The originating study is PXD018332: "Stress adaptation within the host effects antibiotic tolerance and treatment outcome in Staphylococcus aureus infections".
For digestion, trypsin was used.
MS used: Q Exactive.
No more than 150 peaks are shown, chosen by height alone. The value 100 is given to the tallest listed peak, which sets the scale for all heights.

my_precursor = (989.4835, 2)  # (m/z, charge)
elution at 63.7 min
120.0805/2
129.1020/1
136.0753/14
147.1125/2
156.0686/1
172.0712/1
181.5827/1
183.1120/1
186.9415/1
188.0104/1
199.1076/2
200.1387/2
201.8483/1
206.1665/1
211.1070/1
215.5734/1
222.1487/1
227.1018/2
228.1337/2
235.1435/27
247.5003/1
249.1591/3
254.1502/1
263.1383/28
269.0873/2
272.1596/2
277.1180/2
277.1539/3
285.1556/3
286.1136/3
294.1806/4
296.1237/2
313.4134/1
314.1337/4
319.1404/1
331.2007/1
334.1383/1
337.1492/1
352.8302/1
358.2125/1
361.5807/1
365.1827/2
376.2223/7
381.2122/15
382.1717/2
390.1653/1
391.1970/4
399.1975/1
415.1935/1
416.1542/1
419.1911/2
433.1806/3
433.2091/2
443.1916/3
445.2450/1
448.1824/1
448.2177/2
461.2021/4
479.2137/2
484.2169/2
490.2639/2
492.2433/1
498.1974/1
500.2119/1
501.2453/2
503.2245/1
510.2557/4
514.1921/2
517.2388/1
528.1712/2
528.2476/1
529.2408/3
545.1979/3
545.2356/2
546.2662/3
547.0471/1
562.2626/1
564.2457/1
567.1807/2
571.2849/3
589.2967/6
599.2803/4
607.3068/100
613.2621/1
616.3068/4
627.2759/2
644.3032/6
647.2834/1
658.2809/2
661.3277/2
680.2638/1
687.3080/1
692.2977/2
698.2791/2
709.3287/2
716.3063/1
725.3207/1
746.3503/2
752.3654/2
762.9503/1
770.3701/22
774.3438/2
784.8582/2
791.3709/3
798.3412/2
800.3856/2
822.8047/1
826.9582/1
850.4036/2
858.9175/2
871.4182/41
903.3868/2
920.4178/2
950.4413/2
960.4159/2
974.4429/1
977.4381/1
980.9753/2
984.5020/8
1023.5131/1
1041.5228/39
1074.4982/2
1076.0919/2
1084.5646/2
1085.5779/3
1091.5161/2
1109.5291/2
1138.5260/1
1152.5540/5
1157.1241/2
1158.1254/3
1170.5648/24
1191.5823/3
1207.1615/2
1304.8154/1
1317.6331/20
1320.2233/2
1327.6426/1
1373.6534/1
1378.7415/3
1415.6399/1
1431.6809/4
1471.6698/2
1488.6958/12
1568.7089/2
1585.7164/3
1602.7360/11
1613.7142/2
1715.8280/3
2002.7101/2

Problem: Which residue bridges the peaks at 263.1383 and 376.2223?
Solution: The distance between the peaks is 113.0840, which fits the residue mass of leucine or isoleucine (L/I), 113.0841.

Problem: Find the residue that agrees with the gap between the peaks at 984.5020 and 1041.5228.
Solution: The distance between the peaks is 57.0208, which fits the residue mass of glycine (G), 57.0215.

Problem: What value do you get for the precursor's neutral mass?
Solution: The neutral mass is 1976.952 Da, from (m/z − 1.00728) × 2.

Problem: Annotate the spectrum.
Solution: 147.1125 -> y1 +K, 294.1806 -> y2 +F, 381.2122 -> y3 +S, 510.2557 -> y4 +E, 607.3068 -> y5 +P, 770.3701 -> y6 +Y, 871.4182 -> y7 +T, 984.5020 -> y8 +I, 1041.5228 -> y9 +G, 1170.5648 -> y10 +E, 1317.6331 -> y11 +F, 1431.6809 -> y12 +N, 1488.6958 -> y13 +G, 1602.7360 -> y14 +N, 1715.8280 -> y15 +L, 263.1383 -> b2 +VY, 376.2223 -> b3 +L, 490.2639 -> b4 +N, 661.3277 -> b6 +GN, 129.1020 -> y1-H2O, 277.1539 -> y2-NH3, 492.2433 -> y4-H2O, 589.2967 -> y5-H2O, 752.3654 -> y6-H2O, 1023.5131 -> y9-H2O, 1152.5540 -> y10-H2O, 1471.6698 -> y13-NH3, 1585.7164 -> y14-NH3, 358.2125 -> b3-H2O, 644.3032 -> b6-NH3, 791.3709 -> b7-NH3, 920.4178 -> b8-NH3, 977.4381 -> b9-NH3, 235.1435 -> a2, 980.9753 -> precursor-NH3^2+, 172.0712 -> int(NG), 199.1076 -> int(PE-CO), 200.1387 -> int(LN-CO), 227.1018 -> int(PE), 228.1337 -> int(LN), 254.1502 -> int(GIT-H2O), 272.1596 -> int(GIT), 277.1180 -> int(FE), 285.1556 -> int(LNG), 286.1136 -> int(NGN), 296.1237 -> int(PES-H2O), 314.1337 -> int(PES), 319.1404 -> int(GNF), 334.1383 -> int(FEG), 390.1653 -> int(YPE), 391.1970 -> int(YLN), 399.1975 -> int(LNGN), 433.1806 -> int(NGNF), 448.1824 -> int(GNFE), 448.2177 -> int(YLNG), 461.2021 -> int(PESF), 120.0805 -> F immonium, 136.0753 -> Y immonium

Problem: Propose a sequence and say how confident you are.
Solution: VYLNGNFEGITYPESFK (99%)

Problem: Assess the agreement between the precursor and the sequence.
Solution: m/z (calc) = 989.4833; error = +0.2 ppm.

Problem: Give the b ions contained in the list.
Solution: b2, b3, b4 and b6.

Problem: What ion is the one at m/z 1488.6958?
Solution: The peak at m/z 1488.6958 is assigned to y13, which represents the last 13 residues (GNFEGITYPESFK), charge 1+.